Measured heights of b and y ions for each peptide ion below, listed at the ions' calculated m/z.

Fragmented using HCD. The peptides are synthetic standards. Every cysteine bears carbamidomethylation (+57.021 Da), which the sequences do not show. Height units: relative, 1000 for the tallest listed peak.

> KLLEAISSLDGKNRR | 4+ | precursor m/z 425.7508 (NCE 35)
[
1. 175.12 [180] "y1"
2. 242.19 [10] "b2"
3. 315.69 [610] "y5(2+)"
4. 315.85 [10] "y8(3+)"
5. 355.27 [30] "b3"
6. 373.21 [140] "y6(2+)"
7. 429.75 [150] "y7(2+)"
8. 473.26 [320] "y8(2+)"
9. 484.31 [50] "b4"
10. 516.78 [1000] "y9(2+)"
11. 555.35 [350] "b5"
12. 573.32 [160] "y10(2+)"
13. 608.84 [20] "y11(2+)"
14. 630.38 [10] "y5"
15. 668.43 [30] "b6"
]

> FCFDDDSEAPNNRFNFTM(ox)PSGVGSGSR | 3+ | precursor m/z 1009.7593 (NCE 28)
[
1. 175.12 [130] "y1"
2. 308.11 [880] "b2"
3. 319.17 [30] "y3"
4. 402.20 [50] "y9(2+)"
5. 406.20 [30] "y4"
6. 455.17 [60] "b3"
7. 463.23 [90] "y5"
8. 562.29 [30] "y6"
9. 570.20 [110] "b4"
10. 599.78 [30] "y12(2+)"
11. 619.32 [130] "y7"
12. 685.23 [80] "b5"
13. 706.35 [70] "y8"
14. 800.26 [60] "b6"
15. 803.40 [870] "y9"
16. 808.39 [60] "y15(2+)"
17. 865.41 [50] "y16(2+)"
18. 922.43 [50] "y17(2+)"
19. 950.44 [100] "y10"
20. 970.96 [1000] "y18(2+)"
21. 1006.47 [480] "y19(2+)"
22. 1051.48 [100] "y11"
23. 1071.00 [150] "y20(2+)"
24. 1087.37 [50] "b9"
25. 1114.51 [300] "y21(2+)"
26. 1172.02 [190] "y22(2+)"
27. 1198.55 [190] "y12"
28. 1229.54 [230] "y23(2+)"
29. 1287.05 [190] "y24(2+)"
30. 1312.59 [30] "y13"
31. 1360.59 [470] "y25(2+)"
32. 1459.66 [40] "y14"
]

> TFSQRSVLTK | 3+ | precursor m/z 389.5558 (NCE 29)
[
1. 147.11 [350] "y1"
2. 248.16 [330] "y2"
3. 249.12 [70] "b2"
4. 361.24 [70] "y3"
5. 416.26 [60] "y7(2+)"
6. 459.77 [1000] "y8(2+)"
7. 533.31 [370] "y9(2+)"
8. 547.34 [30] "y5"
9. 703.45 [20] "y6"
10. 806.42 [20] "b7"
11. 831.50 [10] "y7"
12. 918.54 [20] "y8"
13. 919.50 [50] "b8"
]

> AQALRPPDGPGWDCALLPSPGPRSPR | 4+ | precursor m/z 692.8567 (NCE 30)
[
1. 175.12 [16] "y1"
2. 200.10 [328] "b2"
3. 271.14 [141] "b3"
4. 383.72 [16] "y7(2+)"
5. 384.22 [31] "b4"
6. 475.76 [438] "y9(2+)"
7. 530.78 [16] "b11(2+)"
8. 532.30 [281] "y10(2+)"
9. 540.33 [266] "b5"
10. 588.85 [438] "y11(2+)"
11. 621.65 [78] "y17(3+)"
12. 623.82 [62] "b12(2+)"
13. 624.36 [328] "y12(2+)"
14. 640.66 [31] "y18(3+)"
15. 681.33 [16] "b13(2+)"
16. 704.38 [531] "y13(2+)"
17. 743.70 [219] "y21(3+)"
18. 761.35 [31] "b14(2+)"
19. 761.89 [484] "y14(2+)"
20. 795.73 [109] "y22(3+)"
21. 796.87 [31] "b15(2+)"
22. 833.43 [234] "y23(3+)"
23. 849.46 [94] "b8"
24. 853.41 [31] "b16(2+)"
25. 854.93 [78] "y15(2+)"
26. 857.11 [1000] "y24(3+)"
27. 883.44 [109] "y16(2+)"
28. 906.48 [109] "b9"
29. 950.52 [47] "y9"
30. 960.48 [125] "y18(2+)"
31. 1060.55 [94] "b11"
32. 1115.05 [31] "y21(2+)"
33. 1246.63 [16] "b12"
34. 1361.66 [16] "b13"
]

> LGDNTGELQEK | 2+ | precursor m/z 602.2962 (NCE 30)
[
1. 147.11 [160] "y1"
2. 171.11 [300] "b2"
3. 276.16 [230] "y2"
4. 286.14 [240] "b3"
5. 400.18 [110] "b4"
6. 404.21 [200] "y3"
7. 501.23 [90] "b5"
8. 517.30 [330] "y4"
9. 545.75 [10] "y10(2+)"
10. 646.34 [160] "y5"
11. 687.29 [40] "b7"
12. 703.36 [1000] "y6"
13. 800.38 [20] "b8"
14. 804.41 [500] "y7"
15. 918.45 [310] "y8"
16. 928.44 [10] "b9"
17. 1033.48 [330] "y9"
18. 1057.48 [10] "b10"
19. 1090.50 [780] "y10"
]

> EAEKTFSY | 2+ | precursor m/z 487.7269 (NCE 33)
[
1. 182.08 [1000] "y1"
2. 201.09 [50] "b2"
3. 269.11 [450] "y2"
4. 323.17 [10] "y5(2+)"
5. 416.18 [20] "y3"
6. 458.22 [20] "b4"
7. 517.23 [10] "y4"
8. 559.27 [40] "b5"
9. 645.32 [150] "y5"
10. 706.34 [30] "b6"
11. 774.37 [100] "y6"
12. 793.37 [30] "b7"
13. 845.40 [30] "y7"
]

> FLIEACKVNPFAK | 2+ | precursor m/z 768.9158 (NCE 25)
[
1. 147.11 [130] "y1"
2. 218.15 [160] "y2"
3. 261.16 [600] "b2"
4. 374.24 [150] "b3"
5. 462.27 [400] "y4"
6. 503.29 [120] "b4"
7. 517.78 [70] "y9(2+)"
8. 538.28 [30] "b9(2+)"
9. 574.32 [120] "b5"
10. 576.31 [210] "y5"
11. 582.30 [340] "y10(2+)"
12. 586.81 [30] "b10(2+)"
13. 638.84 [1000] "y11(2+)"
14. 660.34 [20] "b11(2+)"
15. 675.38 [170] "y6"
16. 695.38 [200] "y12(2+)"
17. 695.86 [160] "b12(2+)"
18. 734.35 [80] "b6"
19. 803.48 [140] "y7"
20. 862.45 [30] "b7"
21. 961.52 [130] "b8"
22. 963.51 [390] "y8"
23. 1034.55 [440] "y9"
24. 1075.56 [280] "b9"
25. 1163.59 [430] "y10"
26. 1276.67 [230] "y11"
27. 1319.68 [90] "b11"
28. 1390.72 [80] "b12"
]

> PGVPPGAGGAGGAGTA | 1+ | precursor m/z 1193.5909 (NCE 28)
[
1. 351.20 [20] "b4"
2. 576.31 [60] "b7"
3. 633.34 [20] "b8"
4. 690.36 [10] "b9"
5. 746.34 [20] "y11"
6. 761.39 [50] "b10"
7. 818.42 [20] "b11"
8. 843.40 [70] "y12"
9. 875.44 [20] "b12"
10. 940.45 [1000] "y13"
11. 946.47 [50] "b13"
12. 1003.50 [10] "b14"
13. 1039.52 [20] "y14"
14. 1104.54 [40] "b15"
]

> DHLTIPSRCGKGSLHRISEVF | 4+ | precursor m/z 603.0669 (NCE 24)
[
1. 166.09 [545] "y1"
2. 253.09 [364] "b2"
3. 366.18 [91] "b3"
4. 594.31 [182] "y5"
5. 682.03 [273] "y18(3+)"
6. 715.70 [545] "b19(3+)"
7. 719.72 [545] "y19(3+)"
8. 748.73 [1000] "b20(3+)"
]

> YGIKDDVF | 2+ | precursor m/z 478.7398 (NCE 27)
[
1. 166.09 [1000] "y1"
2. 221.09 [70] "b2"
3. 265.15 [20] "y2"
4. 334.18 [10] "b3"
5. 346.67 [80] "b6(2+)"
6. 462.27 [20] "b4"
7. 577.30 [30] "b5"
8. 623.30 [70] "y5"
9. 692.33 [360] "b6"
10. 736.39 [70] "y6"
11. 791.39 [700] "b7"
12. 793.41 [160] "y7"
]

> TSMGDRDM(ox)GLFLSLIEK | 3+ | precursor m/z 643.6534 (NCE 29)
[
1. 147.11 [170] "y1"
2. 189.09 [410] "b2"
3. 276.16 [120] "y2"
4. 389.24 [90] "y3"
5. 425.26 [20] "y7(2+)"
6. 502.32 [60] "y4"
7. 540.73 [40] "b10(2+)"
8. 589.36 [220] "y5"
9. 702.44 [230] "y6"
10. 719.39 [70] "y12(2+)"
11. 776.91 [80] "y13(2+)"
12. 805.42 [710] "y14(2+)"
13. 849.51 [420] "y7"
14. 870.94 [1000] "y15(2+)"
15. 914.45 [310] "y16(2+)"
16. 967.36 [70] "b9"
17. 1019.61 [50] "y9"
18. 1080.44 [100] "b10"
]

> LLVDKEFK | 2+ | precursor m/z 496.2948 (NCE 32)
[
1. 147.11 [80] "y1"
2. 227.18 [350] "b2"
3. 294.18 [180] "y2"
4. 383.21 [110] "y6(2+)"
5. 423.22 [80] "y3"
6. 439.75 [220] "y7(2+)"
7. 551.32 [190] "y4"
8. 666.35 [400] "y5"
9. 698.41 [60] "b6"
10. 765.41 [1000] "y6"
11. 878.50 [250] "y7"
]

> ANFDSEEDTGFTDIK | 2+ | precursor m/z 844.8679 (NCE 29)
[
1. 147.11 [180] "y1"
2. 186.09 [1000] "b2"
3. 260.20 [270] "y2"
4. 333.16 [170] "b3"
5. 375.22 [170] "y3"
6. 448.18 [130] "b4"
7. 476.27 [300] "y4"
8. 535.21 [60] "b5"
9. 623.34 [90] "y5"
10. 664.26 [40] "b6"
11. 680.36 [310] "y6"
12. 752.33 [60] "y13(2+)"
13. 781.41 [420] "y7"
14. 793.30 [30] "b7"
15. 896.44 [500] "y8"
16. 908.33 [30] "b8"
17. 1009.37 [10] "b9"
18. 1025.48 [620] "y9"
19. 1154.52 [340] "y10"
20. 1241.55 [670] "y11"
21. 1356.58 [560] "y12"
22. 1503.65 [190] "y13"
]